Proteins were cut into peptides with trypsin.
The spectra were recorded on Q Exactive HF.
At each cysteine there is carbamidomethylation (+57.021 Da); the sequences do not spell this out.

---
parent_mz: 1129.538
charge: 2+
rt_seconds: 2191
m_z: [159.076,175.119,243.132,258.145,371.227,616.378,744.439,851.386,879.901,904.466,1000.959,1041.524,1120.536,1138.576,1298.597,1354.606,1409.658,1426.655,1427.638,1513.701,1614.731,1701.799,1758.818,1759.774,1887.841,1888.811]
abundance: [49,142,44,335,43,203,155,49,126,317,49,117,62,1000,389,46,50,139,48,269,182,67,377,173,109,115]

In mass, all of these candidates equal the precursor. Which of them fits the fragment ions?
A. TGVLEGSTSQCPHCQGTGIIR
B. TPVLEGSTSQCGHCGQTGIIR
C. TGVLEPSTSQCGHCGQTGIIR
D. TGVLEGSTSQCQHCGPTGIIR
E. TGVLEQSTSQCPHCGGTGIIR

Best fit: A
Matched ions (b and y): 20 for A, 5 for B, 12 for C, 15 for D and 9 for E.

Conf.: secure
Labelled peaks:
159.076,b2
175.119,y1
243.132,internal LE
258.145,b3
371.227,b4
616.378,y6
744.439,y7
851.386,y15++
879.901,y16++
904.466,y8
1000.959,y18++
1041.524,y9
1120.536,precursor-H2O++
1138.576,y10
1298.597,y11
1354.606,b13
1409.658,y12-NH3
1426.655,y12
1513.701,y13
1614.731,y14
1701.799,y15
1758.818,y16
1887.841,y17